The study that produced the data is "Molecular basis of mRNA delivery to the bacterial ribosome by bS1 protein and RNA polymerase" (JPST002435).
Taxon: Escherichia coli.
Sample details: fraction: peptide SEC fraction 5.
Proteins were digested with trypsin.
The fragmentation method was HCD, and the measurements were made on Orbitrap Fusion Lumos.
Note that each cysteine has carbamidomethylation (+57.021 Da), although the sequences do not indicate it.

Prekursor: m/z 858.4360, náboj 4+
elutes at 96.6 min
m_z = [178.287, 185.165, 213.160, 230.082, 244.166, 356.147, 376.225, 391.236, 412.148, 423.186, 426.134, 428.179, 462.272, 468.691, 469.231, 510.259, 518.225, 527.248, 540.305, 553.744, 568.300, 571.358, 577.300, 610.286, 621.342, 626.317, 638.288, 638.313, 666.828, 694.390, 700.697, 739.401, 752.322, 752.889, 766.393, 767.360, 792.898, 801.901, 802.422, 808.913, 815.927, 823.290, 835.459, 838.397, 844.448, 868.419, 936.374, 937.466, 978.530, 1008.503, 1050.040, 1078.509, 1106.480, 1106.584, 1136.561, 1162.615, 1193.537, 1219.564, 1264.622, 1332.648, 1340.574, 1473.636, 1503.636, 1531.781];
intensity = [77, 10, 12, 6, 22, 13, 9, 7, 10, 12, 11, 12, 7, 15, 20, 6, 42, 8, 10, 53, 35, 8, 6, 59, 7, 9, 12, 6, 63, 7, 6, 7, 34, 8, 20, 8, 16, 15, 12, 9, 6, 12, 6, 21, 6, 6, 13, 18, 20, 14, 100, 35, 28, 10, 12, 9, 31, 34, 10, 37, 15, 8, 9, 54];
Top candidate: M[Oxidation]T[Dehydrated]GGGFGGCIVALIPEELVPAVQQAVAEQYEAK
Match probability: 35%
Close rivals: something unlisted 65%
Fragment assignments: y4 at 510.259; y5 +Q at 638.313; y6 +E at 767.360; y7 +A at 838.397; y8 +V at 937.466; y8 2+ at 469.231; y9 +A at 1008.503; y10 +Q at 1136.561; y11 +Q at 1264.622; y14 +PAV at 1531.781; y14 2+ at 766.393; y15 2+ +V at 815.927; y19 2+ at 1050.040; y20 2+ +I at 1106.584; b9 at 823.290; b10 +I at 936.374; b12 +VA at 1106.480; b13 +L at 1219.564; b14 +I at 1332.648; internal PEE at 356.147; internal PEELV at 568.300